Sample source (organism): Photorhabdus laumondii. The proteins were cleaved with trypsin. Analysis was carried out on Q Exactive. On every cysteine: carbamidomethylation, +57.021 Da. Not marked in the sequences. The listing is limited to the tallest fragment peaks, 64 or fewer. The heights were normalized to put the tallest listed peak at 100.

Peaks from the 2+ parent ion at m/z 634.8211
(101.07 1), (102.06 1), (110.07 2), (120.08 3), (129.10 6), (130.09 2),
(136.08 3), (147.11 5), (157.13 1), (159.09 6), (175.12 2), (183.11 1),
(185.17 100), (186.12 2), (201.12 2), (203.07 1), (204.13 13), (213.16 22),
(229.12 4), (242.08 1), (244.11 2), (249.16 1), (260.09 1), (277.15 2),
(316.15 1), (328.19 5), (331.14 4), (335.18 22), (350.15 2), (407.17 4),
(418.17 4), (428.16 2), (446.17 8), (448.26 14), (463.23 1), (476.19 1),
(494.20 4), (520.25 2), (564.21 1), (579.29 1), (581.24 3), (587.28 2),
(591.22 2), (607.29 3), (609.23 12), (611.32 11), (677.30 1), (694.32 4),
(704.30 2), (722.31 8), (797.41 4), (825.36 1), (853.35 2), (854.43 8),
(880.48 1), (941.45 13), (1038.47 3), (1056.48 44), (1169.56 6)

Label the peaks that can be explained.
147.11 y1, 204.13 y2, 335.18 y3, 448.26 y4, 611.32 y5, 797.41 y6, 854.43 y7, 941.45 y8, 1056.48 y9, 1169.56 y10, 213.16 b2, 328.19 b3, 129.10 y1-H2O, 130.09 y1-NH3, 186.12 y2-H2O, 1038.47 y9-H2O, 185.17 a2, 201.12 ID-CO internal, 203.07 DS internal, 229.12 ID internal, 242.08 DSG-H2O internal, 244.11 GW internal, 249.16 YI-CO internal, 260.09 DSG internal, 277.15 YI internal, 316.15 IDS internal, 331.14 SGW internal, 350.15 WY internal, 407.17 GWY internal, 446.17 DSGW internal, 463.23 WYI internal, 494.20 SGWY internal, 520.25 GWYI internal, 136.08 immonium Y, 159.09 immonium W

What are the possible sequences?
VIDSGWYIMGK
Confidence: 0.99

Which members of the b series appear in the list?
b2 and b3.

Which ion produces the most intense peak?
m/z: 185.17 | Ion: a2 | Description: the first 2 residues (VI), charge 1+, minus CO

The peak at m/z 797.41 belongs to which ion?
The ion y6 accounts for m/z 797.41: the last 6 residues (WYIMGK), charge 1+.